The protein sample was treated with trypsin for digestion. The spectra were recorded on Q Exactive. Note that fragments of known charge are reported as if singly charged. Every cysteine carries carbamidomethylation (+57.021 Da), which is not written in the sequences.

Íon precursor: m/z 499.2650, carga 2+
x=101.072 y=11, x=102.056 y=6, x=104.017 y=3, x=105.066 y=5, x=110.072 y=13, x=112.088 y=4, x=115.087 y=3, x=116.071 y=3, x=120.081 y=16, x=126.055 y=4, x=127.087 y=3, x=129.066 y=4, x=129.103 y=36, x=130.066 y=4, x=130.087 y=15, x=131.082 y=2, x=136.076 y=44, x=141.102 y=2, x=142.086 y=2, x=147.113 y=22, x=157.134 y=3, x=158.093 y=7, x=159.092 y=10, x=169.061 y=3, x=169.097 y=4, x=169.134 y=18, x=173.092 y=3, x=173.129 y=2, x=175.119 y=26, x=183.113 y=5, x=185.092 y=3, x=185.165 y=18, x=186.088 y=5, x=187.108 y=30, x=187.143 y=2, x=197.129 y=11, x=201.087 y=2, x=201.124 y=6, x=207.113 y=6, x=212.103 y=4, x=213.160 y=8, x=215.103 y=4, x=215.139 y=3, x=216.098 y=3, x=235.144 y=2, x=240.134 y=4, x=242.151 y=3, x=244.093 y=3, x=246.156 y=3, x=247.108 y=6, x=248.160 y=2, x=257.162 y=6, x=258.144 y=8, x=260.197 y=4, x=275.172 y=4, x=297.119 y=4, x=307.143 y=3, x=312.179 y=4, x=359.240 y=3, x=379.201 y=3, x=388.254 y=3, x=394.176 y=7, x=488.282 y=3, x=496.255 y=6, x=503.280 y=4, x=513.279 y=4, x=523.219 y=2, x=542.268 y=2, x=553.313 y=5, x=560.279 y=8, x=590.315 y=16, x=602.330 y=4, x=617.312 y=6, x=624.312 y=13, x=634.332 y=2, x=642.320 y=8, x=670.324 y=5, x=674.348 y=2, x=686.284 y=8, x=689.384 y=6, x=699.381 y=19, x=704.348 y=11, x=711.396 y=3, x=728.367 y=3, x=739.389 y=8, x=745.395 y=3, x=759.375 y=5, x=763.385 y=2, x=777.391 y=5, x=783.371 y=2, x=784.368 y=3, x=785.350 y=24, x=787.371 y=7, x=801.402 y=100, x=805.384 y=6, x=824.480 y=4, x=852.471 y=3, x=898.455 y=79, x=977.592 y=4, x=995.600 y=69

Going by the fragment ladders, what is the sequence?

The precursor is at m/z 499.2650, its charge is 2+, and its neutral mass is 996.515 Da.

y-ion ladder, read starting at the C-terminus, from H2O plus a proton (19.018):
y1 175.119: +156.101 = R
y2 246.156: +71.037 = A
y ion 617.312: +371.156 = an unresolved gap
y ion 704.348: +87.036 = S
y ion 801.402: +97.054 = P
y ion 898.455: +97.053 = P
Whole peptide (MH+) minus the last y ion: 99.07 = V

That gives VPPS[371.156]AR; these steps do not settle the rest.

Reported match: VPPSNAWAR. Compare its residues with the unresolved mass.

- NAW: calculated 371.159, observed 371.156
Peptide mass: 996.514 Da (calculated).

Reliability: secure
Fragment annotation:
175.119	y1
246.156	y2
617.312	y5
704.348	y6
801.402	y7
898.455	y8
197.129	b2
158.093	y1-NH3
784.368	y7-NH3
169.134	a2
112.088	imm(R-NH3)
159.092	imm(W)